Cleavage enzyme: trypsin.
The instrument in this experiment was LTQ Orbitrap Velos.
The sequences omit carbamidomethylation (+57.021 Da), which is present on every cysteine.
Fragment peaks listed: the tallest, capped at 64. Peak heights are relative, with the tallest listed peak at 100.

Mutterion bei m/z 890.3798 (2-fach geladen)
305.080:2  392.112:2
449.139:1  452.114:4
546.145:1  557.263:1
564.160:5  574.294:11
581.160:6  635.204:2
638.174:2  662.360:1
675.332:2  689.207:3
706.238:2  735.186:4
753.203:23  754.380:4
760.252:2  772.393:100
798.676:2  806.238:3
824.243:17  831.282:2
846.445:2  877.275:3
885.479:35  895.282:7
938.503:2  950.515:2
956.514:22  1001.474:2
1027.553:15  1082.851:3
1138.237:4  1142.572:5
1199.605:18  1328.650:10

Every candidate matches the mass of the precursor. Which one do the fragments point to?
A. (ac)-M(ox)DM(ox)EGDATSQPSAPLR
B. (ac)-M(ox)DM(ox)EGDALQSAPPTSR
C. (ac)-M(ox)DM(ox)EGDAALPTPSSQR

It is C, (ac)-M(ox)DM(ox)EGDAALPTPSSQR. b and y ion matches: 11 for A, 11 for B and 15 for C.

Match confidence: 99%
Assigned peaks: {"305.080": "b2", "392.112": "internal DM(ox)E", "452.114": "b3", "557.263": "y5-NH3", "574.294": "y5", "581.160": "b4", "638.174": "b5", "689.207": "b6-CH4SO", "753.203": "b6", "754.380": "y7-H2O", "772.393": "y7", "806.238": "b7-H2O", "824.243": "b7", "831.282": "b8-CH4SO", "877.275": "b8-H2O", "885.479": "y8", "895.282": "b8", "938.503": "y9-H2O", "956.514": "y9", "1027.553": "y10", "1142.572": "y11", "1199.605": "y12", "1328.650": "y13"}